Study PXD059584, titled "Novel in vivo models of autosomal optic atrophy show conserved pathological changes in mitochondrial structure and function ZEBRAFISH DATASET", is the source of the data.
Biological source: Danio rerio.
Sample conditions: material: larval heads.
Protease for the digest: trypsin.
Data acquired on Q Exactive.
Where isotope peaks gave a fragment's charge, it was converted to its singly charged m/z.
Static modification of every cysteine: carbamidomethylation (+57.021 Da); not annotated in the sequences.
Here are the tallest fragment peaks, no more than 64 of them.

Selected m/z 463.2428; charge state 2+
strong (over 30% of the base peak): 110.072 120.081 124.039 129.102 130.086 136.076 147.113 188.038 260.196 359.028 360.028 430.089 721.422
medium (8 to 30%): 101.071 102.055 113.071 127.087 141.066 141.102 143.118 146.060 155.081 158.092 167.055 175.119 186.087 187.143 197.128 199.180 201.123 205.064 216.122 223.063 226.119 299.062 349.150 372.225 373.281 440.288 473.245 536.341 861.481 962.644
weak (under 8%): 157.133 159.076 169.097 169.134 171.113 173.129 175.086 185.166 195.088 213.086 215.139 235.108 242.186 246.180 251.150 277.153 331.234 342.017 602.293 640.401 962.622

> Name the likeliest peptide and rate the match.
{"GM[Oxidation]NAYLLK": "99%"}

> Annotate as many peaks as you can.
129.102	y1-H2O+
130.086	y1-NH3+
136.076	Imm-Y
141.066	b2-CH4SO+
147.113	y1+
205.064	b2+
242.186	y2-H2O+
260.196	y2+
349.150	internal NAY
373.281	y3+
536.341	y4+
602.293	b6-CH4SO+
721.422	y6+

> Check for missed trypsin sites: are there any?
Missed cleavages: none.

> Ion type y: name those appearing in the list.
y1, y2, y3, y4 and y6.